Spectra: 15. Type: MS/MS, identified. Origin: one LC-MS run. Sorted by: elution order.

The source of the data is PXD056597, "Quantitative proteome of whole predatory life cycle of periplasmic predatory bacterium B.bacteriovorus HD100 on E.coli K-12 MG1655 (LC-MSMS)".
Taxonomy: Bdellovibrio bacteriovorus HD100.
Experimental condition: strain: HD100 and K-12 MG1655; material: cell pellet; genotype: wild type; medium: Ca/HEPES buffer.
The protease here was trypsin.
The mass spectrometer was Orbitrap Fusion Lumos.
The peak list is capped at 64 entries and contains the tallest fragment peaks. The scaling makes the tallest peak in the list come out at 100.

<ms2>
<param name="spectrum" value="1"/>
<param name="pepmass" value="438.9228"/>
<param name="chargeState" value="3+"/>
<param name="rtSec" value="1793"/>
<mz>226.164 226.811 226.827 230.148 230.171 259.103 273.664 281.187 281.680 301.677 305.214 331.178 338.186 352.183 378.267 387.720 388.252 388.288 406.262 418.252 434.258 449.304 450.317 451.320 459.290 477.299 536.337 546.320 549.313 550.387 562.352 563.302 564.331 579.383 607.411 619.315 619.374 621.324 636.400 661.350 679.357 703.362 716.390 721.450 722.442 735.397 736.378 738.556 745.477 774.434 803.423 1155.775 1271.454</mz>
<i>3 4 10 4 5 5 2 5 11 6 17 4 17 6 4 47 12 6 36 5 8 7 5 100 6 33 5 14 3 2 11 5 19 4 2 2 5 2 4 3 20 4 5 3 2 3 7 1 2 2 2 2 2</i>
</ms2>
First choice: [+304.2071]-TASDGQK[+304.2071]
Probability: 99%
Elemental formula: C43[13C]14H97N11[15N]4O19
Share of listed intensity explained: 62%
Protein match: FecR protein domain-containing protein (Bd3031, Q6MIW4)
Residues: 63-69
Precursor neutral mass: 1313.747 Da
Residues whose order the peaks leave open: none
Peak identities:
226.16	y1 2+
281.68	y2-NH3 2+
305.21	tag ion
378.27	a1
406.26	b1
449.30	a2
451.32	y1
459.29	b2-H2O
477.30	b2
536.34	a3
546.32	b3-H2O
562.35	y2-NH3
564.33	b3
579.38	y2
619.37	y3-NH3
636.40	y3
661.35	b4-H2O
679.36	b4
736.38	b5

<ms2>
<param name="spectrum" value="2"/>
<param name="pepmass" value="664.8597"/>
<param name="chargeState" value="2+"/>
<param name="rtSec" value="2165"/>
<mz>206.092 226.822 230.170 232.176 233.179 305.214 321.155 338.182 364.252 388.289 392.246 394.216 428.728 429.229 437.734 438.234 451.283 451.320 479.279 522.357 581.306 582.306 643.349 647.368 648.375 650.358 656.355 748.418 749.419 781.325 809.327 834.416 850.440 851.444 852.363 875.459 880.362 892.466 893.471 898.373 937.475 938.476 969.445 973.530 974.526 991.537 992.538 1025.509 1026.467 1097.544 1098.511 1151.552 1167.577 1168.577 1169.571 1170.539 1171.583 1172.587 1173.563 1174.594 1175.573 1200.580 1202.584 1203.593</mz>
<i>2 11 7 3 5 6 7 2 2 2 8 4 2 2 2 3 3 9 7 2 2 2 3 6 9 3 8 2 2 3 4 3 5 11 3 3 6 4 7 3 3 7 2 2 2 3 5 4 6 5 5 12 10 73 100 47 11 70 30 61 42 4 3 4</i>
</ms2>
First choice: [+304.2071]-SSPATGSVYR
Probability: 90%
Elemental formula: C51[13C]7H94N14[15N]2O19
Share of listed intensity explained: 9%
Protein match: oxoglutarate dehydrogenase (succinyl-transferring) (sucA, Q6MJP2)
Residues: 877-886
Precursor neutral mass: 1327.705 Da
Residues whose order the peaks leave open: P3-A4, G6-S7, Y9-R10
Peak identities:
305.21	tag ion
321.16	y2-NH3
338.18	y2
364.25	a1
392.25	b1
451.28	a2
479.28	b2
581.31	y5
647.37	b4
748.42	b5
850.44	y8
892.47	b7
937.48	y9
973.53	b8-H2O
974.53	b8-H2O M+1
991.54	b8

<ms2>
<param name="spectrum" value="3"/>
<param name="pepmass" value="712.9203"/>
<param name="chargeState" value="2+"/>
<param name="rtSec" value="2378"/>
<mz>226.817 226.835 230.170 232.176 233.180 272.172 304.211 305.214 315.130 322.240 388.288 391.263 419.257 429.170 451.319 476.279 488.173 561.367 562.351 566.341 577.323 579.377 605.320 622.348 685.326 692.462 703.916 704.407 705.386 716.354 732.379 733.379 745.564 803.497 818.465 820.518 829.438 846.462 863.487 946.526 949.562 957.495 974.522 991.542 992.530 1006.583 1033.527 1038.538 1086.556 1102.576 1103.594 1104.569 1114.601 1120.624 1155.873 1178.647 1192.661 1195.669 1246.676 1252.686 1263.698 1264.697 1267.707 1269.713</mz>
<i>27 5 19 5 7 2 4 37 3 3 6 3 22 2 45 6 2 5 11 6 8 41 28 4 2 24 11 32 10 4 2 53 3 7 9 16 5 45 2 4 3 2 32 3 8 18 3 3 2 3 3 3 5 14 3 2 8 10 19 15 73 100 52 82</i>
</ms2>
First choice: [+304.2071]-NGEQIQK[+304.2071]
Probability: 99%
Elemental formula: C49[13C]14H107N13[15N]4O19
Share of listed intensity explained: 49%
Protein match: Uncharacterized conserved (Bd1075, Q6MNZ7)
Residues: 67-73
Precursor neutral mass: 1423.826 Da
Residues whose order the peaks leave open: none
Peak identities:
305.21	tag ion
315.13	internal GEQ
391.26	a1
419.26	b1
451.32	y1
476.28	b2
561.37	y2-H2O
562.35	y2-NH3
577.32	a3
579.38	y2
605.32	b3
692.46	y3
703.92	parent-H2O 2+
704.41	parent-NH3 2+
705.39	a4
716.35	b4-NH3
733.38	b4
803.50	y4-NH3
818.47	a5
820.52	y4
829.44	b5-NH3
846.46	b5
946.53	a6
949.56	y5
957.50	b6-NH3
974.52	b6
1006.58	y6

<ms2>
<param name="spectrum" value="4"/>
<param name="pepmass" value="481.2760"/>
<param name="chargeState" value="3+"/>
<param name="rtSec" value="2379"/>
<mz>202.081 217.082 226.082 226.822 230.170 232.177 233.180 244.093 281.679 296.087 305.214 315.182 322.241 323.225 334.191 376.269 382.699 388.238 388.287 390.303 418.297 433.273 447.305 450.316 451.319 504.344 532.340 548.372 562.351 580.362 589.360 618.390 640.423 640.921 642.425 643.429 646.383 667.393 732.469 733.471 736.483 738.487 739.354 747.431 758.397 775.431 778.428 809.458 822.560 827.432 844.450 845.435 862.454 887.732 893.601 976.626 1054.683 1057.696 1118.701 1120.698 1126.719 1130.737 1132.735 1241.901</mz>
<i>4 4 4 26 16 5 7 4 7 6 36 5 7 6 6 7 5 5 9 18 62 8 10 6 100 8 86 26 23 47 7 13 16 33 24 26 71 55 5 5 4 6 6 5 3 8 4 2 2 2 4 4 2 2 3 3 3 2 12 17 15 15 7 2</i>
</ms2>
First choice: [+304.2071]-INNESEK[+304.2071]
Probability: 98%
Elemental formula: C49[13C]14H106N12[15N]4O21
Share of listed intensity explained: 60%
Protein match: Maltoporin (lamB, Q6MNL8)
Residues: 365-371
Precursor neutral mass: 1440.806 Da
Residues whose order the peaks leave open: none
Peak identities:
217.08	internal ES
226.08	internal NE-H2O
244.09	internal NE
281.68	y2-H2O 2+
305.21	tag ion
390.30	a1
418.30	b1
451.32	y1
504.34	a2
532.34	b2
562.35	y2-H2O
580.36	y2
618.39	a3
646.38	b3
667.39	y3
747.43	a4
758.40	b4-NH3
775.43	b4
778.43	y4-H2O
844.45	b5-H2O
845.44	b5-NH3
862.45	b5

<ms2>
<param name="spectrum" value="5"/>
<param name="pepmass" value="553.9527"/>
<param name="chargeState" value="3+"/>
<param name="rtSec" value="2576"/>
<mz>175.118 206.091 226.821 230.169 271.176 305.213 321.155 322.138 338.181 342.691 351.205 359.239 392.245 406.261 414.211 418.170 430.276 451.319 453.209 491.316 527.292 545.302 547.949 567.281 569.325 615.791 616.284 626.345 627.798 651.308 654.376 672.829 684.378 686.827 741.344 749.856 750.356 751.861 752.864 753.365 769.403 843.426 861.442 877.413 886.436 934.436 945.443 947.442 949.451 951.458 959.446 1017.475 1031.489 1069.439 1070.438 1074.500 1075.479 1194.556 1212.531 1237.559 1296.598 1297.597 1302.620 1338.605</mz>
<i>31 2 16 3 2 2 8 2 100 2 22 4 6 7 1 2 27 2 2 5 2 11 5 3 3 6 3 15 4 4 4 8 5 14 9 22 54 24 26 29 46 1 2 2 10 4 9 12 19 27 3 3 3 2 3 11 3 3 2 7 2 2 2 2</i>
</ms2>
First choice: [+304.2071]-TYGMSDRDAALR
Probability: 99%
Elemental formula: C63[13C]7H115N19[15N]2O23S
Share of listed intensity explained: 30%
Protein match: enoyl-CoA hydratase (Bd1836, Q6MM12)
Residues: 263-274
Precursor neutral mass: 1658.836 Da
Residues whose order the peaks leave open: M4-D6
Peak identities:
175.12	y1
271.18	y2-NH3
305.21	tag ion
342.69	y6-NH3 2+
351.21	y6 2+
359.24	y3
406.26	b1
414.21	internal RDAA
430.28	y4
527.29	y5-H2O
545.30	y5
547.95	parent-H2O 3+
569.33	b2
615.79	b8 2+
626.35	b3
627.80	y11 2+
651.31	b9 2+
684.38	y6-NH3
686.83	b10 2+
886.44	y8-NH3
959.45	b6
1017.48	y9-NH3
1074.50	y10-NH3
1237.56	y11-NH3

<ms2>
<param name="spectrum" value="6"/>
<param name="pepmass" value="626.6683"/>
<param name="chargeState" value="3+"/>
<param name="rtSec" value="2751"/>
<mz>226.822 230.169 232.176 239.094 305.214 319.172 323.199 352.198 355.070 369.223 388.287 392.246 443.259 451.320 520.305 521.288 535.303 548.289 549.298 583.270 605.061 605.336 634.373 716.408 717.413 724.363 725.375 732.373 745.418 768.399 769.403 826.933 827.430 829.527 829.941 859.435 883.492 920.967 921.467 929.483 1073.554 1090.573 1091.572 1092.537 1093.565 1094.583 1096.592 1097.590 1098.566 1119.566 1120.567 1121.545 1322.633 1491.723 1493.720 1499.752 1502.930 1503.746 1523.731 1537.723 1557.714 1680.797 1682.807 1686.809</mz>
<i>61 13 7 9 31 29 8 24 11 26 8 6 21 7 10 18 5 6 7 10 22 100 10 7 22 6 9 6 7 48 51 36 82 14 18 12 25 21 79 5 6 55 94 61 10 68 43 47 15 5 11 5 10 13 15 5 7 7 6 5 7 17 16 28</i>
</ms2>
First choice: [+304.2071]-SELM[+15.9949]PDK[+304.2071]YDR
Probability: 90%
Elemental formula: C69[13C]14H134N16[15N]4O26S
Share of listed intensity explained: 18%
Protein match: Uncharacterized protein (Bd3604, Q6MHE5)
Residues: 297-306
Precursor neutral mass: 1876.983 Da
Residues whose order the peaks leave open: P5-D6, K7-R10
Peak identities:
305.21	tag ion
392.25	b1
443.26	y4 2+
521.29	b2
549.30	y6 2+
605.34	parent-CH4SO 3+
634.37	b3
717.41	b4-CH4SO
1097.59	y6

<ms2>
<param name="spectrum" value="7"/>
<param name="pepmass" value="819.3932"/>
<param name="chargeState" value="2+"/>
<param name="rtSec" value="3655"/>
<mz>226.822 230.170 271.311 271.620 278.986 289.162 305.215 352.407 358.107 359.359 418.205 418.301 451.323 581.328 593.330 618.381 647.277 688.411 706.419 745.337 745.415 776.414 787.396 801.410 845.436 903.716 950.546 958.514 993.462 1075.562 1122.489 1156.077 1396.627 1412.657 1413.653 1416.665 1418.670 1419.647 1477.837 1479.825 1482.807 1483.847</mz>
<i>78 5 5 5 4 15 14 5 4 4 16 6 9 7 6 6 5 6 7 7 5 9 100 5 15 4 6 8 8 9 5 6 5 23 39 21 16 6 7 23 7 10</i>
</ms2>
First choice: [+304.2071]-FEYTLM[+15.9949]DENR
Probability: 90%
Elemental formula: C65[13C]7H109N15[15N]2O24S
Share of listed intensity explained: 33%
Protein match: Uncharacterized protein (Bd2391, Q6MKJ7)
Residues: 45-54
Precursor neutral mass: 1636.772 Da
Residues whose order the peaks leave open: F1-E2, Y3-T4, M6-D7, N9-R10
Peak identities:
289.16	y2
305.22	tag ion
418.21	y3
581.33	b2
787.40	parent-CH4SO 2+
845.44	b4
958.51	b5
993.46	y8-CH4SO

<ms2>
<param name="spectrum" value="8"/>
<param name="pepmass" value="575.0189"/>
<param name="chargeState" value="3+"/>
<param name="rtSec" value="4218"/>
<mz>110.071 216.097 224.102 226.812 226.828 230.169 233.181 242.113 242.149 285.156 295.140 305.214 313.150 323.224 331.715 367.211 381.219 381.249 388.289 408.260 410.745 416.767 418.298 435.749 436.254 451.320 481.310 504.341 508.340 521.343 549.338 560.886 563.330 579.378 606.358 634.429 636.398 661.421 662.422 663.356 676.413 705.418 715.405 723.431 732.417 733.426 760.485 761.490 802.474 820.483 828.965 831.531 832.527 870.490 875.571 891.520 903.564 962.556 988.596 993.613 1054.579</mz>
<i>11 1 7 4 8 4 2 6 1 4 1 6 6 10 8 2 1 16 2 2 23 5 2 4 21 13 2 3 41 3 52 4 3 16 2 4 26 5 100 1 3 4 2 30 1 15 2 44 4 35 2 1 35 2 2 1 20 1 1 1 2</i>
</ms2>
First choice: [+304.2071]-MIIVAAPSGAGK[+304.2071]
Probability: 99%
Elemental formula: C65[13C]14H137N15[15N]4O20S
Share of listed intensity explained: 79%
Protein match: Guanylate kinase (gmk, P60549)
Residues: 5-16
Precursor neutral mass: 1722.035 Da
Residues whose order the peaks leave open: none
Peak identities:
216.10	internal SGA
224.10	internal PSG-H2O
242.11	internal PSG
242.15	internal VAA
305.21	tag ion
313.15	internal APSG
408.26	a1
410.75	y6 2+
436.25	b1
451.32	y1
508.34	y2
521.34	a2
549.34	b2
579.38	y3
634.43	a3
636.40	y4
662.42	b3
705.42	y5-H2O
723.43	y5
761.49	b4
802.47	y6-H2O
820.48	y6
832.53	b5
875.57	a6
891.52	y7
903.56	b6
962.56	y8

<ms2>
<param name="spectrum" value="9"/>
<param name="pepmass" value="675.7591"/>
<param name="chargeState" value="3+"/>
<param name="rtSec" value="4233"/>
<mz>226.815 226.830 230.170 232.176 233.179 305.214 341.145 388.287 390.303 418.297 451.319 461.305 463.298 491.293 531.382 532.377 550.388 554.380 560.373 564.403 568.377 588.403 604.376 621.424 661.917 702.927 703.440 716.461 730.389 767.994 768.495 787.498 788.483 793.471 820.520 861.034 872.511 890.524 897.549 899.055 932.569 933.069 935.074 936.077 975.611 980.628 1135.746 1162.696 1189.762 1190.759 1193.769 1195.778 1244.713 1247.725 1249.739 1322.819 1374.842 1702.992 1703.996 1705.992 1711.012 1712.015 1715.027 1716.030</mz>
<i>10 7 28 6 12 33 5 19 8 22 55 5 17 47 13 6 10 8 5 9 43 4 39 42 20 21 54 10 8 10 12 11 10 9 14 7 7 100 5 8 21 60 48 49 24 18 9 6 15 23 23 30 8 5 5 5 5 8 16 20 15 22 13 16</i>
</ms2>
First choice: [+304.2071]-WLVK[+304.2071]PGDAVK[+304.2071]
Probability: 99%
Elemental formula: C77[13C]21H160N16[15N]6O22
Share of listed intensity explained: 45%
Protein match: Dihydrolipoamide acetyltransferase component of pyruvate dehydrogenase complex (pdhC, Q6MPR6)
Residues: 31-40
Precursor neutral mass: 2024.255 Da
Residues whose order the peaks leave open: G6-D7
Peak identities:
305.21	tag ion
341.15	internal PGDA
451.32	y1
463.30	a1
491.29	b1
532.38	y2-H2O
550.39	y2
568.38	b4 2+
604.38	b2
621.42	y3
661.92	y7 2+
702.93	b7 2+
703.44	b3
767.99	y9 2+
768.50	y9 2+ M+1
793.47	y5
872.51	y6-H2O
890.52	y6
1135.75	b4
1322.82	y7

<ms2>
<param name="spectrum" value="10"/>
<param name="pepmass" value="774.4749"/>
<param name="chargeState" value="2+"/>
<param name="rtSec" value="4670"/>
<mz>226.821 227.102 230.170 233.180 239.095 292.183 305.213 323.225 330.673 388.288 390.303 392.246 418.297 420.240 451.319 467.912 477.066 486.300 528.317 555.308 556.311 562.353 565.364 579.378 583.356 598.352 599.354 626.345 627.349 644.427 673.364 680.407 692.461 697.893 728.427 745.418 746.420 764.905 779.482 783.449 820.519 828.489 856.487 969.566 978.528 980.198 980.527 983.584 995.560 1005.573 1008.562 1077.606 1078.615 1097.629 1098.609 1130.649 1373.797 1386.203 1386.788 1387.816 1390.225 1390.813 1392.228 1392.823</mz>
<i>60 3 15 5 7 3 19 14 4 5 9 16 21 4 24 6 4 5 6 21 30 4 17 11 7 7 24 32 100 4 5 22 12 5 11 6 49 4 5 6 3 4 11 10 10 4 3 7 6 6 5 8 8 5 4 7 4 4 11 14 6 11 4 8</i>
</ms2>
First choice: [+304.2071]-LFYQLQK[+304.2071]
Probability: 99%
Elemental formula: C62[13C]14H120N12[15N]4O17
Share of listed intensity explained: 23%
Protein match: RNA polymerase sigma factor (rp32, Q6MI57)
Residues: 222-228
Precursor neutral mass: 1546.935 Da
Residues whose order the peaks leave open: none
Peak identities:
305.21	tag ion
390.30	a1
418.30	b1
451.32	y1
562.35	y2-NH3
565.36	b2
579.38	y2
692.46	y3
728.43	b3
820.52	y4
828.49	a4
856.49	b4
969.57	b5
983.58	y5
1097.63	b6
1130.65	y6

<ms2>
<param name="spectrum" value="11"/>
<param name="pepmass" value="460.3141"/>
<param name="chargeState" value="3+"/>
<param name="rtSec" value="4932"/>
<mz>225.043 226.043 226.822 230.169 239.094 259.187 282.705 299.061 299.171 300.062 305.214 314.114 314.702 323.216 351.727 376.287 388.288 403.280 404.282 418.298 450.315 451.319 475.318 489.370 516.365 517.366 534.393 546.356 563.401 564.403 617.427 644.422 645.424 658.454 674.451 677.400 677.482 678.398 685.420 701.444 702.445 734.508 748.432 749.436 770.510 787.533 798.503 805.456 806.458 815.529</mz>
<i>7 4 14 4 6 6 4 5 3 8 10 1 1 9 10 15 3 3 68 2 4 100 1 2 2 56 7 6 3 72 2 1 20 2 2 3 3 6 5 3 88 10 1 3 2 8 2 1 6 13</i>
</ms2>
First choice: [+304.2071]-VLQGLLK[+304.2071]
Probability: 99%
Elemental formula: C52[13C]14H117N11[15N]4O15
Share of listed intensity explained: 78%
Protein match: Malonyl CoA-acyl carrier protein transacylase (fabD, Q6MLJ6)
Residues: 288-294
Precursor neutral mass: 1377.920 Da
Residues whose order the peaks leave open: none
Peak identities:
282.71	y2 2+
299.17	internal LQG
305.21	tag ion
376.29	a1
404.28	b1
451.32	y1
489.37	a2
517.37	b2
564.40	y2
617.43	a3
645.42	b3
674.45	a4
677.48	y3
685.42	b4-NH3
702.45	b4
734.51	y4
787.53	a5
798.50	b5-NH3
815.53	b5

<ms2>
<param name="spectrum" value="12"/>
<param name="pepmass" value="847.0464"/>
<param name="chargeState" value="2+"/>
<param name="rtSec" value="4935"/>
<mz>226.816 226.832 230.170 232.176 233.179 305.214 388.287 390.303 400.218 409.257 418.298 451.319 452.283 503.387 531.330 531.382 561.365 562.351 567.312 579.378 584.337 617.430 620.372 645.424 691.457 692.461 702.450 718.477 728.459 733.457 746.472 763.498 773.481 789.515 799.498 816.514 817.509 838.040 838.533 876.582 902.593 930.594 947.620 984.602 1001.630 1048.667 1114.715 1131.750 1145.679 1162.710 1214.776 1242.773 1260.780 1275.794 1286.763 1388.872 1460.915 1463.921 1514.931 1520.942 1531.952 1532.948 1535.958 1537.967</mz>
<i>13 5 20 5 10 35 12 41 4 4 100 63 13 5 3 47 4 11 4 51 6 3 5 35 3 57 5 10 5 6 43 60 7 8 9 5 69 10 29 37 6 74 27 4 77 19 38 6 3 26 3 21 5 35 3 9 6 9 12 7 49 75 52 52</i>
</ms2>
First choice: [+304.2071]-ILNTALALQK[+304.2071]
Probability: 99%
Elemental formula: C65[13C]14H139N15[15N]4O20
Share of listed intensity explained: 72%
Protein match: PhoH-like ATPase (phoH, Q6MPT0)
Residues: 117-126
Precursor neutral mass: 1692.078 Da
Residues whose order the peaks leave open: none
Peak identities:
305.21	tag ion
390.30	a1
400.22	internal LNTA
418.30	b1
451.32	y1
503.39	a2
531.38	b2
561.37	y2-H2O
562.35	y2-NH3
579.38	y2
617.43	a3
645.42	b3
692.46	y3
718.48	a4
728.46	b4-H2O
746.47	b4
763.50	y4
789.52	a5
799.50	b5-H2O
817.51	b5
838.04	parent-H2O 2+
838.53	parent-NH3 2+
876.58	y5
902.59	a6
930.59	b6
947.62	y6
984.60	b7-NH3
1001.63	b7
1048.67	y7
1114.72	b8
1145.68	y8-NH3
1162.71	y8
1214.78	a9
1242.77	b9
1275.79	y9

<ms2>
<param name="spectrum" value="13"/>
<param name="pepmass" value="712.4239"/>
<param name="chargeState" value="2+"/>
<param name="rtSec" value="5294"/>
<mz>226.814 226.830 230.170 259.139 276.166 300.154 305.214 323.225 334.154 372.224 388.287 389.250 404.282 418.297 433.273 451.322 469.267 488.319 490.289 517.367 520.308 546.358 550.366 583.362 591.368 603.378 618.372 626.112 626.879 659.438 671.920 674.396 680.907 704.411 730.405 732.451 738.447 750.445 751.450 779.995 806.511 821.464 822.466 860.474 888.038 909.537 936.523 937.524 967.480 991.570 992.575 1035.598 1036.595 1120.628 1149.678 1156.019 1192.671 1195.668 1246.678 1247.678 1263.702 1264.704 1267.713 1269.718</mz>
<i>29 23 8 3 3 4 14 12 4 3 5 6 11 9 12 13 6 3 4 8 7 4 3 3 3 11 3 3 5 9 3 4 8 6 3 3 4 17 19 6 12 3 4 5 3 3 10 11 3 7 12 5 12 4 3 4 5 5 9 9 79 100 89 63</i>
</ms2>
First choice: [+304.2071]-QGLFWVLTR
Probability: 90%
Elemental formula: C62[13C]7H107N15[15N]2O15
Share of listed intensity explained: 15%
Protein match: Uncharacterized protein (Bd2498, Q6MKA8)
Residues: 56-64
Precursor neutral mass: 1422.833 Da
Residues whose order the peaks leave open: T8-R9
Peak identities:
259.14	y2-NH3
276.17	y2
305.21	tag ion
372.22	y3-NH3
389.25	y3
433.27	b1
488.32	y4
490.29	b2
603.38	b3
674.40	y5
750.45	b4
821.46	y6
936.52	b5
937.52	b5 M+1
991.57	y8
1035.60	b6

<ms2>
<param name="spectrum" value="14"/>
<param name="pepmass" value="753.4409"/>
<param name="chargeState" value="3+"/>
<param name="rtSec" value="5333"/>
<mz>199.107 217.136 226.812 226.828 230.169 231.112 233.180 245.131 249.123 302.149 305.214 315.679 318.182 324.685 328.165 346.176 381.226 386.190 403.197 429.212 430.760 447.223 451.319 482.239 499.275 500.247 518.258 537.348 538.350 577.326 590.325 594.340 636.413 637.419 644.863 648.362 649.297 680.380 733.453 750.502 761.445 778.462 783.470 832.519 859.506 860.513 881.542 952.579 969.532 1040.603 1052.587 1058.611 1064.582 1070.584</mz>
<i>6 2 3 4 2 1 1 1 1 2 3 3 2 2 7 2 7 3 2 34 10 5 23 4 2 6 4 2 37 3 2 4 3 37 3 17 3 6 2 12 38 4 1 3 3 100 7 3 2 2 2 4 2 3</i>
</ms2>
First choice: [+304.2071]-NGTALVPTFTAMIVSK[+304.2071]
Probability: 99%
Elemental formula: C90[13C]14H174N20[15N]4O28S
Share of listed intensity explained: 72%
Protein match: DNA topoisomerase 1 (topA, Q6MP96)
Residues: 531-546
Precursor neutral mass: 2257.301 Da
Residues whose order the peaks leave open: N1-T3, P7-T8, F9-T10
Peak identities:
199.11	internal PT
217.14	internal MI-CO
231.11	internal TF-H2O
245.13	internal MI
249.12	internal TF
305.21	tag ion
328.17	internal PTF-H2O
346.18	internal PTF
447.22	internal PTFT
451.32	y1
518.26	internal PTFTA
538.35	y2
577.33	b3
637.42	y3
648.36	b4
649.30	internal PTFTAM
733.45	a5
750.50	y4
761.45	b5
832.52	a6
860.51	b6
881.54	y5
952.58	y6
1040.60	b8-H2O
1058.61	b8

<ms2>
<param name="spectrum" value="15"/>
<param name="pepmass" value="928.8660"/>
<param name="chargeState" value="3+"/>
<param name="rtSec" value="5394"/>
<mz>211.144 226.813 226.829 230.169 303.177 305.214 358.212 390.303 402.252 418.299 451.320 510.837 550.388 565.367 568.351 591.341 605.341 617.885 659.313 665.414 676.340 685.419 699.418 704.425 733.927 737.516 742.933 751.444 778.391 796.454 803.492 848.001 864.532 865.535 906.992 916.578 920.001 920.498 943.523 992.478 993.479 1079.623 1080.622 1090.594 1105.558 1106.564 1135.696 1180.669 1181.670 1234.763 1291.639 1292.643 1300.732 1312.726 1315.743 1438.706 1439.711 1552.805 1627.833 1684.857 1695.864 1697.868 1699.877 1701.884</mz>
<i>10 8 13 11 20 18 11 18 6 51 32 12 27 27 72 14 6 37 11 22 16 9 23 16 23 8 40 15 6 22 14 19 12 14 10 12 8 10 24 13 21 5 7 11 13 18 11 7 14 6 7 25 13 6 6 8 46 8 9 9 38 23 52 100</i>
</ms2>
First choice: [+304.2071]-K[+304.2071]SPVDVYSPLFFMDVK[+304.2071]
Probability: 99%
Elemental formula: C113[13C]21H209N21[15N]6O33S
Share of listed intensity explained: 36%
Protein match: Putative pirin-related protein (Bd1232, Q6MNL6)
Residues: 169-184
Precursor neutral mass: 2783.576 Da
Residues whose order the peaks leave open: S2-V4, P9-L10
Peak identities:
305.21	tag ion
358.21	internal PLF
451.32	y1
510.84	b4 2+
550.39	y2
568.35	b5 2+
617.89	b6 2+
665.41	y3
699.42	b7 2+
733.93	b8-H2O 2+
737.52	b1
742.93	b8 2+
796.45	y4
848.00	b10 2+
943.52	y5
1090.59	y6
1135.70	b5
1234.76	b6
1300.73	y8
Probable second peptide in the scan: [+304.2071]-LFWLSQTPFEQR (2+, m/z 928.50): y2 303.18, b2 565.37, y5 676.34, b3 751.44, b4 864.53, y8 992.48, b6 1079.62, y9 1105.56, b7 1180.67, y10 1291.64, y11 1438.71